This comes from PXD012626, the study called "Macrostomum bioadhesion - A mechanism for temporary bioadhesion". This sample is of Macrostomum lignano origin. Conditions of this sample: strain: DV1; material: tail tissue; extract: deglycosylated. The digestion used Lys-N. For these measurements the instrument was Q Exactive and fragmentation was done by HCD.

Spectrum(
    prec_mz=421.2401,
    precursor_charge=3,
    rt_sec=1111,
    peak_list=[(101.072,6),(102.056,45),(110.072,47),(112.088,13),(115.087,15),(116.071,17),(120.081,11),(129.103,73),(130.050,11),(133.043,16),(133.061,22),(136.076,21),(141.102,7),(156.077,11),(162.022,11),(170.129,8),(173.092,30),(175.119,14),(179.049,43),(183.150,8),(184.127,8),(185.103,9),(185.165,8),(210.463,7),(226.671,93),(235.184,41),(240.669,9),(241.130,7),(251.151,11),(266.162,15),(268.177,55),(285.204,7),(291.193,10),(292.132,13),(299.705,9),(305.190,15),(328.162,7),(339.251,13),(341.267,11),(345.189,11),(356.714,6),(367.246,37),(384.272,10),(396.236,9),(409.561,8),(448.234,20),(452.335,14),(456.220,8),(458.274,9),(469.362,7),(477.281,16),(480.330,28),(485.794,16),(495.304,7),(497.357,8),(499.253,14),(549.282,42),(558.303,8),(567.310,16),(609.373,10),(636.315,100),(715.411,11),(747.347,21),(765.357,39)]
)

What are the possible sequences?
KRVIESTRIC[+57.0215] 99%

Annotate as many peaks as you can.
179.049: y1
292.132: y2
448.234: y3
549.282: y4
636.315: y5
765.357: y6
567.310: y9(2+)
285.204: b2
384.272: b3
497.357: b4
485.794: b8(2+)
747.347: y6-H2O
558.303: y9-H2O(2+)
268.177: b2-NH3
367.246: b3-NH3
184.127: b3-NH3(2+)
480.330: b4-NH3
240.669: b4-NH3(2+)
609.373: b5-NH3
305.190: b5-NH3(2+)
477.281: b8-NH3(2+)
469.362: a4
345.189: internal STR
458.274: internal STRI
102.056: imm. E
112.088: imm. R-NH3
133.043: imm. C(cam)

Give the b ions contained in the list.
b2, b3, b4 and b8.

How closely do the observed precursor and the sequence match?
The calculated m/z is 421.2397, so the error is +1.0 ppm.